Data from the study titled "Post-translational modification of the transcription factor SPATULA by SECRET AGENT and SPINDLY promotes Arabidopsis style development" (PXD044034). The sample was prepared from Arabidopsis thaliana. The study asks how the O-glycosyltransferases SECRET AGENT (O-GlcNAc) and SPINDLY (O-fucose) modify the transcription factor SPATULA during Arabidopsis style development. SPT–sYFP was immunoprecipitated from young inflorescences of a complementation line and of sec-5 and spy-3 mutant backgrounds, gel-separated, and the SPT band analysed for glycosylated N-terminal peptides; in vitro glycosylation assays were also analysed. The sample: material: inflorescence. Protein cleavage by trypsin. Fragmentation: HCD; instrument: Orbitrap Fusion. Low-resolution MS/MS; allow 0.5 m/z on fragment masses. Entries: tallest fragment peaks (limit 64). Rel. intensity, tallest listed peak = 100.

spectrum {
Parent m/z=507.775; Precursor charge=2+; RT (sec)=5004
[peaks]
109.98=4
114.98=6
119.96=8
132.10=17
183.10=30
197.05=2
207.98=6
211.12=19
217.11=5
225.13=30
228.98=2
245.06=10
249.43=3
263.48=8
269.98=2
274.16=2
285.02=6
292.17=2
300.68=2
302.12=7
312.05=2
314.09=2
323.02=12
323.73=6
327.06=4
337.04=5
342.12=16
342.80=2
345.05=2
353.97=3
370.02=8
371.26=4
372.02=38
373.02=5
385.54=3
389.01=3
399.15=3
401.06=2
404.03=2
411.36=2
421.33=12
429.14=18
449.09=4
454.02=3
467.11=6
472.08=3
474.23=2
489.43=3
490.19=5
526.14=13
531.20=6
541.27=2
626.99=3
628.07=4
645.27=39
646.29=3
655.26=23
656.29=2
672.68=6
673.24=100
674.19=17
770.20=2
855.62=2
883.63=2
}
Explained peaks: 132.10 is y1, 245.06 is y2, 342.12 is y3, 225.13 is b2, 372.02 is b3, 429.14 is b4, 526.14 is b5, 263.48 is b5^2+, 673.24 is b6, 770.20 is b7, 655.26 is b6-H2O, 197.05 is a2, 645.27 is a6, 109.98 is immonium H, 119.96 is immonium F, 373.02 is b3 isotope, 656.29 is b6-H2O isotope, 674.19 is b6 isotope
Best match: SHFGPFPLL
Match confidence: 99%
PTMs: none | Formula: C51H71N11O11 | Calculated mass: 1013.5335 Da | Cleavages seen: 7 of 8 | Stretches of unproven order: S1-H2